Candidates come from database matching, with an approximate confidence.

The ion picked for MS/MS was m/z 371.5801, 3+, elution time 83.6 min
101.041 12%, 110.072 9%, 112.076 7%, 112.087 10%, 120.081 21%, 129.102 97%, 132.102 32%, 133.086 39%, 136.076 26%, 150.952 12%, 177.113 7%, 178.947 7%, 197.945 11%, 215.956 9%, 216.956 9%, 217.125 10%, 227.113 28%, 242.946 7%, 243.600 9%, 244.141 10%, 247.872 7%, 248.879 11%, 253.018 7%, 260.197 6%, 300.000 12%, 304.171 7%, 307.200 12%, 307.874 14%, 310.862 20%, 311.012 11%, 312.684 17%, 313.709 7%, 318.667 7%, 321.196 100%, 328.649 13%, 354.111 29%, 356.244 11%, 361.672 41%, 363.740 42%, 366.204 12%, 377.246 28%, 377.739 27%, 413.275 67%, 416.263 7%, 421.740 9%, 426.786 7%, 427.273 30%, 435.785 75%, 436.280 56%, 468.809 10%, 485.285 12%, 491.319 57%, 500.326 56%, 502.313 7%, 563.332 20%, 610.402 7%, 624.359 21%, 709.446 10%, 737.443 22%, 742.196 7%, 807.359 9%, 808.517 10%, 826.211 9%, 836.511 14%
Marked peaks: 112.087 -> imm(R-NH3); 132.102 -> y1; 227.113 -> b2-NH3; 244.141 -> b2; 260.197 -> y2; 312.684 -> b5-NH3^2; 321.196 -> b5^2; 377.739 -> b6^2; 426.786 -> y7-NH3^2; 427.273 -> b7^2; 485.285 -> b4; 491.319 -> b8^2; 624.359 -> b5-NH3; 737.443 -> b6-NH3; 836.511 -> b7-NH3
Leading candidate: SRLQRLVKL (confident)
Mods: none
Molecular formula: C49H93N17O12
Explained intensity: 29%
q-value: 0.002
Protein match: INO80 complex subunit D (INO80D, Q53TQ3)
Taxon: Homo sapiens
Precursor neutral mass: 1111.718 Da

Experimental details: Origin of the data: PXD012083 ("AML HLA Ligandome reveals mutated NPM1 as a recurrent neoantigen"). This one is from Homo sapiens. Sample conditions: material: peripheral blood mononuclear cells; clinical group: acute myeloid leukemia; extract: HLA-bound peptides (immunoprecipitation). Digestion enzyme: none used. The spectra were recorded with HCD fragmentation.